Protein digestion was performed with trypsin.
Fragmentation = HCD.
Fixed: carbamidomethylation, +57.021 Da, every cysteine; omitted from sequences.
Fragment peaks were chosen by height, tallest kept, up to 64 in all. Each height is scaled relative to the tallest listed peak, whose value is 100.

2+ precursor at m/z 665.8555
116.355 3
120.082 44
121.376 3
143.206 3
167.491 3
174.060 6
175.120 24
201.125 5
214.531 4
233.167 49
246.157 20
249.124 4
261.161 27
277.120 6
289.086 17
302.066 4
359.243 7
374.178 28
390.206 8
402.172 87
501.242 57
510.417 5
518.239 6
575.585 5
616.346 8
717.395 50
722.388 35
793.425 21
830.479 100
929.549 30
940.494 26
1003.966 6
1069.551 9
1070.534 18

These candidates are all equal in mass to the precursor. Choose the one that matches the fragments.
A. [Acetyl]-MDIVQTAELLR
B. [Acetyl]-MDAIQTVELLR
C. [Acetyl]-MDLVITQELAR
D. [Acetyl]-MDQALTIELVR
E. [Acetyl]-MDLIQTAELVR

Answer: C
b and y ions matched to peaks: 7 for A, 3 for B, 11 for C, 3 for D and 5 for E.

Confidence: 90%
Identified fragments: [(174.060, "b1"), (175.120, "y1"), (246.157, "y2"), (289.086, "b2"), (359.243, "y3"), (374.178, "a3"), (402.172, "b3"), (501.242, "b4"), (616.346, "y5"), (717.395, "y6"), (830.479, "y7"), (929.549, "y8")]